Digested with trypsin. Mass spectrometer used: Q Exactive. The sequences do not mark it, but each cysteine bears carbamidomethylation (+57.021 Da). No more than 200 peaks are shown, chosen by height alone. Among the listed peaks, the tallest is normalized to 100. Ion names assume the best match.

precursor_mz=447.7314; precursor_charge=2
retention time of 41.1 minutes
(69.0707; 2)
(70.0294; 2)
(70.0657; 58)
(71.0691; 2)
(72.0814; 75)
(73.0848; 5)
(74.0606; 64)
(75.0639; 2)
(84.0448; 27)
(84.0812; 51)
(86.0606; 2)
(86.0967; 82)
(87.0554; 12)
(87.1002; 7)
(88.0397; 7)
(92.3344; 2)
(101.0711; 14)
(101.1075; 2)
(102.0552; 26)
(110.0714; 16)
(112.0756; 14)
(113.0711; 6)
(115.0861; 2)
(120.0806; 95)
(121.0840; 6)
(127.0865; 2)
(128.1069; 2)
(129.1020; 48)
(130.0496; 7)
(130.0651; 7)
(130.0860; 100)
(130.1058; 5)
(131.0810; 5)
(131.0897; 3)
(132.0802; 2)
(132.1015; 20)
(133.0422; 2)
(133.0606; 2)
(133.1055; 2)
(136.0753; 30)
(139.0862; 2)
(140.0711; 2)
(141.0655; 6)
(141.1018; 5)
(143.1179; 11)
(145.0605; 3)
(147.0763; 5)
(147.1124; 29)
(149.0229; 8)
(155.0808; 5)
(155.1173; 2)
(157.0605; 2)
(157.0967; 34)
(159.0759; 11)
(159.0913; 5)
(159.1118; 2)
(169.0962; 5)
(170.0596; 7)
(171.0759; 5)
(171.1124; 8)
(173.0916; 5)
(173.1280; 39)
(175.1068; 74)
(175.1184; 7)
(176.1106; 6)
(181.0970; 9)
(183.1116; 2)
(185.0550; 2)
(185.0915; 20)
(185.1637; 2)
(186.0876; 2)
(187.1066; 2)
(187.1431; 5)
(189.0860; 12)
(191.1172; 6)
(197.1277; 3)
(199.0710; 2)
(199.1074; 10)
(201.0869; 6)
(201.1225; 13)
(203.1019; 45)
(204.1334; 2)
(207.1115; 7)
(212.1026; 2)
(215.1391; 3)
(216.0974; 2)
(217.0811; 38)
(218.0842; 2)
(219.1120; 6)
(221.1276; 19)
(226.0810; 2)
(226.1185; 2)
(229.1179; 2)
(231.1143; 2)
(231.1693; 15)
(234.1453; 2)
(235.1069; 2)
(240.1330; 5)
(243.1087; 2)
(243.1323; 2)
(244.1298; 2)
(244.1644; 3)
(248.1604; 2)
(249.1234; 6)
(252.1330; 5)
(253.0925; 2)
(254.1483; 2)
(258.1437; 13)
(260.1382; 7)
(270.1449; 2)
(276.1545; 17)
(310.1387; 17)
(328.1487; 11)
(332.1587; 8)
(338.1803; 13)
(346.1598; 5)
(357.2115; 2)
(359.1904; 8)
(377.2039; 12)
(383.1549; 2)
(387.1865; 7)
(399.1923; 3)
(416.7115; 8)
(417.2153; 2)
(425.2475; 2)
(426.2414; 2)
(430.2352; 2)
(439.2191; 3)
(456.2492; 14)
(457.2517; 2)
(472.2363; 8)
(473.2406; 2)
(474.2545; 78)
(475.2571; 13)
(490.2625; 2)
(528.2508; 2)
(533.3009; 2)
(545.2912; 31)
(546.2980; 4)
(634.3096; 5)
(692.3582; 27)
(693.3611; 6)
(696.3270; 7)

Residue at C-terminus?
Residue: lysine (K).

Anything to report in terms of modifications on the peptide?
No modification to report.

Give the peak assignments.
147.11 (y1 +K); 276.15 (y2 +E); 377.20 (y3 +T); 474.25 (y4 +P); 545.29 (y5 +A); 692.36 (y6 +F); 203.10 (b2 +TT); 129.10 (y1-H2O); 130.09 (y1-NH3); 258.14 (y2-H2O); 359.19 (y3-H2O); 229.12 (y4-NH3 2+); 185.09 (b2-H2O); 332.16 (b3-H2O); 74.06 (a1); 175.11 (a2); 439.22 (precursor-NH3 2+); 141.10 (internal AP-CO); 169.10 (internal AP); 171.11 (internal PT-CO); 181.10 (internal PT-H2O); 191.12 (internal FA-CO); 199.11 (internal PT); 219.11 (internal FA); 221.13 (internal TF-CO); 231.11 (internal TF-H2O); 249.12 (internal TF); 252.13 (internal APT-H2O); 270.14 (internal APT); 310.14 (internal PTE-H2O); 328.15 (internal PTE); 417.22 (internal TFAP); 70.07 (immonium P); 84.04 (immonium E-H2O); 84.08 (immonium K-NH3); 101.11 (immonium K); 102.06 (immonium E); 120.08 (immonium F); 71.07 (immonium P isotope); 75.06 (a1 isotope); 121.08 (immonium F isotope); 131.09 (y1-NH3 isotope); 176.11 (a2 isotope); 475.26 (y4 isotope); 546.30 (y5 isotope); 693.36 (y6 isotope)

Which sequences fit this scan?
TTFAPTEK
Confidence: 0.99
Not ruled out: n/a
Apparently also in the isolation window: KLDDFSGSNQTK, 3+, precursor 447.22. Ions: 248.16 (y2); 357.21 (b3); 472.24 (b4); 490.26 (y4); 634.31 (y6)